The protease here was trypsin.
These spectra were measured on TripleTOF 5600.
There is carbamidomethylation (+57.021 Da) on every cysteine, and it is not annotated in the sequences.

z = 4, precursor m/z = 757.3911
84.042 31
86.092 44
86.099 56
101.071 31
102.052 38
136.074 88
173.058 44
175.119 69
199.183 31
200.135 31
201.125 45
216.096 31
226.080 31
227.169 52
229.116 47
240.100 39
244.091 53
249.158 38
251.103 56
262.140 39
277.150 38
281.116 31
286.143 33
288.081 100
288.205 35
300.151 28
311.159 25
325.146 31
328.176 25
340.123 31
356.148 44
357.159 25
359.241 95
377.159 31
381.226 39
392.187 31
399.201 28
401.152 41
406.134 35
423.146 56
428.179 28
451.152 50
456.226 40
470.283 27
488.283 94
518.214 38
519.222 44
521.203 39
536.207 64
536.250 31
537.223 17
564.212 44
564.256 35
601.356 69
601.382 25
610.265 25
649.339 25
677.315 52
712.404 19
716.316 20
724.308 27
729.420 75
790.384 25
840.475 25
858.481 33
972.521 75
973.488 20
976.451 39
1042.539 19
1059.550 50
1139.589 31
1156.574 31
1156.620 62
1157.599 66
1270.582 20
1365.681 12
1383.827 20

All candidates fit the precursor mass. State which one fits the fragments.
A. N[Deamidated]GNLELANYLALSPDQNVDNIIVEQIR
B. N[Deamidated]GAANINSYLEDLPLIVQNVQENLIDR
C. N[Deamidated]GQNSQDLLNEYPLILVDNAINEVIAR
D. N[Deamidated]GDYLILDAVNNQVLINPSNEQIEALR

Selected: D, N[Deamidated]GDYLILDAVNNQVLINPSNEQIEALR. Matches among the b and y ions: 4 for A, 3 for B, 3 for C and 16 for D.

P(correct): 0.98
Interpreted peaks:
* 175.119 = y1
* 288.205 = y2
* 359.241 = y3
* 488.283 = y4
* 601.356 = y5
* 729.420 = y6
* 858.481 = y7
* 972.521 = y8
* 1059.550 = y9
* 1156.574 = y10
* 173.058 = b2
* 288.081 = b3
* 451.152 = b4
* 677.315 = b6
* 790.384 = b7
* 976.451 = b9
* 712.404 = y6-17
* 1139.589 = y10-17
* 399.201 = AVNN internal
* 428.179 = PSNE internal
* 101.071 = imm(Q)
* 136.074 = imm(Y)